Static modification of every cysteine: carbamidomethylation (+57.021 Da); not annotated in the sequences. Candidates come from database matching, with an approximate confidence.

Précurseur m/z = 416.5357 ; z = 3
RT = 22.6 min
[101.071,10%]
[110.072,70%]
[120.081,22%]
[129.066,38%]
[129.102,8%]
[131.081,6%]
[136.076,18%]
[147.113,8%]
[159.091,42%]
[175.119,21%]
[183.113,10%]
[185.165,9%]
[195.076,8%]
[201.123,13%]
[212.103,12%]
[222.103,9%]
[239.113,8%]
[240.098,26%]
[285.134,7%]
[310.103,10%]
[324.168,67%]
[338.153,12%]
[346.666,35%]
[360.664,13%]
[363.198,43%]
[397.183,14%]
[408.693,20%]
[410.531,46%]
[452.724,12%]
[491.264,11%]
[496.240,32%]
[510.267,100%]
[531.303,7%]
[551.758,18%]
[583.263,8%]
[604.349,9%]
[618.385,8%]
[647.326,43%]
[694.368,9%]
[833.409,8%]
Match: QQSAWHFSTR (prob. 99%)
Precursor mass error: +0.8 ppm
Matched peaks: 101.071: a1 | 110.072: immonium H | 120.081: immonium F | 159.091: immonium W | 175.119: y1 | 239.113: b2-H2O | 240.098: b2-NH3 | 285.134: internal-HF | 324.168: y5(2+) | 360.664: b6-H2O(2+) | 363.198: y3 | 397.183: b4-H2O | 408.693: y6-NH3(2+) | 410.531: p-H2O(3+) | 452.724: y7(2+) | 496.240: y8(2+) | 510.267: y4 | 551.758: y9-NH3(2+) | 583.263: b5-H2O | 647.326: y5 | 833.409: y6

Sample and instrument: The sample: material: salivary glands (mature females); extract: soluble protein, trypsin digest. The digestion used trypsin. Instrument: Q Exactive Plus.